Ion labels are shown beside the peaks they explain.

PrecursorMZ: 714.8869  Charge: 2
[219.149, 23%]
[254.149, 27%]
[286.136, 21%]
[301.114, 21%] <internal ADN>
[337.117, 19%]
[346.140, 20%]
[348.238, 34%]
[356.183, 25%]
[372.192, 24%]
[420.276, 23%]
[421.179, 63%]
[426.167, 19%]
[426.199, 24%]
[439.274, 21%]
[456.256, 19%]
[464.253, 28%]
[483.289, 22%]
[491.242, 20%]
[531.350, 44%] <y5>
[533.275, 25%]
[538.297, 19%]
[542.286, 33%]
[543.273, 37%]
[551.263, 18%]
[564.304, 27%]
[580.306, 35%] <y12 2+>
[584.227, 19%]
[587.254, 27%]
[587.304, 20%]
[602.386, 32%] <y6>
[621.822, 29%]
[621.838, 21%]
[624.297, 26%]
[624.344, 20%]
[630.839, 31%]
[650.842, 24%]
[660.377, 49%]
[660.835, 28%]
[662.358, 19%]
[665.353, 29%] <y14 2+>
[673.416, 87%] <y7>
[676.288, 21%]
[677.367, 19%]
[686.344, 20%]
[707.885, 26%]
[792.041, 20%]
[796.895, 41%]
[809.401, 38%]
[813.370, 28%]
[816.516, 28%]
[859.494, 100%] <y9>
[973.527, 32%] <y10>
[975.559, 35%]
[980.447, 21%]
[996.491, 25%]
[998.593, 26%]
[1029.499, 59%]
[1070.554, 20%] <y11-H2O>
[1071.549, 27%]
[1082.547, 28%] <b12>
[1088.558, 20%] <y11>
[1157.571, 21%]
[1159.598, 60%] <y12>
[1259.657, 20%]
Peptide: VAVADNGEAALASLK
Estimated probability: 99%
Mods: none; Chemical formula: C61H105N17O22; Precursor error: -1.9 ppm; Cleavages seen: 9 of 14; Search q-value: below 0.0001; Protein: histidine kinase (CCNA_03083, A0A0H3CAQ3); Protein positions: 478-492; Protein's organism: Caulobacter vibrioides; Residues the ladder does not order: A2-V3, G7-E8, L11-A12, S13-K15

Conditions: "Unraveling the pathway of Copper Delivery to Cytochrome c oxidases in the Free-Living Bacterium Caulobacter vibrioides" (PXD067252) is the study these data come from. The origin of the sample is Caulobacter vibrioides NA1000. Sample details: strain: NA1000; material: whole cells. Enzyme used for proteolysis: trypsin. Data acquired on timsTOF Pro.